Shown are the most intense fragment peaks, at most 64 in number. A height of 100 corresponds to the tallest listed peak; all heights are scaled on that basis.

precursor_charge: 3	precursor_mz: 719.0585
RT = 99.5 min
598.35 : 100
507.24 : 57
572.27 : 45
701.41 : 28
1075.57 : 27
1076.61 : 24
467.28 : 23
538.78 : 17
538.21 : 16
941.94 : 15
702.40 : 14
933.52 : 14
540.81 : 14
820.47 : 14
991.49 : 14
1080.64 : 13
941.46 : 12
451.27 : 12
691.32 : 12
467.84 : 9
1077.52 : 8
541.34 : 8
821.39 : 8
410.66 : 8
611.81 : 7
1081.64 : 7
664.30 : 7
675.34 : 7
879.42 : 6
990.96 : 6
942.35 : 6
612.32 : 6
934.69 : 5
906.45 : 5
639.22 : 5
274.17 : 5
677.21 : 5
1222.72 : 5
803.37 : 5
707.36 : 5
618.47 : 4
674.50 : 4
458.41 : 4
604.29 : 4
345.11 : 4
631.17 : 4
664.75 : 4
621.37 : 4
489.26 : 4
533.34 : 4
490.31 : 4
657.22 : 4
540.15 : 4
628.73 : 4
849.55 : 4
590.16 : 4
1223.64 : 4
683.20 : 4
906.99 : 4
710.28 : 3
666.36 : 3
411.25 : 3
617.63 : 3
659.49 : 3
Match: [TMTpro]-GDTIEIFPVYEELAVR
Confidence: good, 90%
Other candidates: -
Chemical formula: C93[13C]7H156N20[15N]2O30 | Share of listed intensity explained: 31% | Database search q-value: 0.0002 | Protein match: UvrABC system protein B (uvrB, A0ABY3WVB4) | Position in protein: 206-221 | Observed mass: 2154.154 Da
Annotation: 274.17 y2+; 458.41 y4+; 467.28 b6++; 538.78 y9++; 540.81 b7++; 611.81 y10++; 691.32 b4+; 820.47 b5+; 821.39 b5+ 13C; 849.55 b12++; 879.42 y7+; 933.52 b6+; 934.69 b6+ 13C; 941.94 b14++; 991.49 b15++; 1075.57 y9+; 1080.64 b7+; 1081.64 b7+ 13C; 1222.72 y10+; 1223.64 y10+ 13C

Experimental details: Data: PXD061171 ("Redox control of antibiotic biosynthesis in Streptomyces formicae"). Sample: Streptomyces formicae. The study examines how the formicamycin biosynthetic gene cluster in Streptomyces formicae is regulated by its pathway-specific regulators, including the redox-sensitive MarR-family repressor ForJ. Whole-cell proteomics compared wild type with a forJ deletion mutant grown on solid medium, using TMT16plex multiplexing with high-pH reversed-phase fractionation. The sample: material: whole-cell biomass; medium: SFM agar; time: 5 days growth. Digested with trypsin. These are CID spectra acquired on Orbitrap Eclipse. The fragment scans are low resolution (about ±0.5 m/z).